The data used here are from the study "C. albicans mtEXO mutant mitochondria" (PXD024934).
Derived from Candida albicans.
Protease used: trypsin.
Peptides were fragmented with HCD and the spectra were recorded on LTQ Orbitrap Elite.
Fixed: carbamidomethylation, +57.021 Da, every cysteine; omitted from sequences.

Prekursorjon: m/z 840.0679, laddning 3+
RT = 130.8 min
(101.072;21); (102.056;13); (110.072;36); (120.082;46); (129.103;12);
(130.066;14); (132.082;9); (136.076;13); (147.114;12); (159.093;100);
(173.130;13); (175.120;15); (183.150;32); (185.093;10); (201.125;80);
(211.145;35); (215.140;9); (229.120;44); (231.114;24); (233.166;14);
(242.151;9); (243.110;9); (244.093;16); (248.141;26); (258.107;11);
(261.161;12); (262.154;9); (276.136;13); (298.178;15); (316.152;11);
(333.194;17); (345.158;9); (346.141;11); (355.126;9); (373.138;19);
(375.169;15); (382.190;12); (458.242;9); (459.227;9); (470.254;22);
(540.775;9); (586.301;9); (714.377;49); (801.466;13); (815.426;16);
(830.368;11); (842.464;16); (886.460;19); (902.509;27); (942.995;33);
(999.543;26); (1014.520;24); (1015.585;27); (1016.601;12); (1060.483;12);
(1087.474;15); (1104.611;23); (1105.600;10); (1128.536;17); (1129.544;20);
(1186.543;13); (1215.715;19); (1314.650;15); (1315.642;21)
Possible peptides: {"QFSLQEDQEVWNGAATPFHWK": 0.99}
Modifications: none
Molecular formula: C116H160N30O34
Calculated monoisotopic mass: 2517.1713 Da
Mass error: +4.2 ppm
Matched intensity: 60%
Bond coverage: 9 of 20
Protein: Peroxisomal catalase (CAT1, O13289)
Position in protein: 394-414
Organism: Candida albicans
Neutral mass: 2517.182 Da
Fragment annotation: 147.114 = y1; 333.194 = y2; 470.254 = y3; 714.377 = y5; 815.426 = y6; 886.460 = y7; 1014.520 = y9; 1314.650 = y11; 276.136 = b2; 1186.543 = b20^2+; 129.103 = y1-H2O; 345.158 = b3-H2O; 346.141 = b3-NH3; 458.242 = b4-H2O; 459.227 = b4-NH3; 586.301 = b5-H2O; 830.368 = b7-H2O; 1087.474 = b9-H2O; 101.072 = a1; 248.141 = a2; 173.130 = SL-CO internal; 201.125 = SL internal; 229.120 = EV internal; 242.151 = LQ internal; 243.110 = NGA internal; 244.093 = DQ internal; 355.126 = QED-H2O internal; 373.138 = QED internal; 382.190 = PFH internal; 102.056 = Imm-E; 110.072 = Imm-H; 120.082 = Imm-F; 159.093 = Imm-W; 1315.642 = y11 isotope